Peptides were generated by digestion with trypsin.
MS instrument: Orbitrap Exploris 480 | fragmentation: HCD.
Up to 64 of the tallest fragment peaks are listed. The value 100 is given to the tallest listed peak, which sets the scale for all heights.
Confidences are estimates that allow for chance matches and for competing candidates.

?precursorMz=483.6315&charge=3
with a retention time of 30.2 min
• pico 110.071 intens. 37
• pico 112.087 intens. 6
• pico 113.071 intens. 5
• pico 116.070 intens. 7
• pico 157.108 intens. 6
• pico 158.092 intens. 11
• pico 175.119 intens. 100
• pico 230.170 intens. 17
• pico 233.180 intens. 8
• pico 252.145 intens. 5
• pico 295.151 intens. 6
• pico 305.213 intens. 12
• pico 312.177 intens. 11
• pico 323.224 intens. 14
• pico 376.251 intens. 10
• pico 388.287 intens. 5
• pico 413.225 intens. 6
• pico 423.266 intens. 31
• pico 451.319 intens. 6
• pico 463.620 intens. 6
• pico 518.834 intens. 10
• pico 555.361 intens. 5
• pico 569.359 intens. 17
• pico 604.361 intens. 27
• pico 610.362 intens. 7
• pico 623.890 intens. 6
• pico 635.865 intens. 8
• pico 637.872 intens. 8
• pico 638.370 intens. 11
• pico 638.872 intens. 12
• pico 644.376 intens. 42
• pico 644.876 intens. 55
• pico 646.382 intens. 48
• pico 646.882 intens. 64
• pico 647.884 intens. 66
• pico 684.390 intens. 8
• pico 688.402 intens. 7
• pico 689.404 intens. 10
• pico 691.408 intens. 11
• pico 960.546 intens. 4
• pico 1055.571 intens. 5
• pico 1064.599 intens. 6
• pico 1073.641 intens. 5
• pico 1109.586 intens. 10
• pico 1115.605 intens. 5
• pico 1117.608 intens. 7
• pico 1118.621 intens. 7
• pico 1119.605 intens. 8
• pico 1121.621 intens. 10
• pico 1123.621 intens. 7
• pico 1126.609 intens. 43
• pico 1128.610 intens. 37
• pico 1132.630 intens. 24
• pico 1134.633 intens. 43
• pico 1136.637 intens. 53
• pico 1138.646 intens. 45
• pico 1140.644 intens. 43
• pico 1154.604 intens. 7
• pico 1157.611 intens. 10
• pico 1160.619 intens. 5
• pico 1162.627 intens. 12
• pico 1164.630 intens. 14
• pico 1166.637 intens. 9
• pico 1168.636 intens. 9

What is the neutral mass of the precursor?
Multiplying (m/z − 1.00728) by 3 gives a neutral mass of 1447.873 Da.

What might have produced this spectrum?
(tmtpro)-ALDK(tmtpro)THR (confidence 99%)

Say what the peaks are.
110.07: immonium H
112.09: immonium R-NH3
157.11: y1-H2O
158.09: y1-NH3
175.12: y1
295.15: y2-NH3
305.21: intact tag
312.18: y2
376.25: b1
413.23: y3
423.27: y4++
518.83: b4++
569.36: b5++
604.36: b3
960.55: y5
1073.64: y6

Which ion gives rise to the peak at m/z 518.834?
The m/z 518.834 peak is b4++, meaning the first 4 residues (ALDK), charge 2+.

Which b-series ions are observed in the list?
b1, b3, b4 and b5.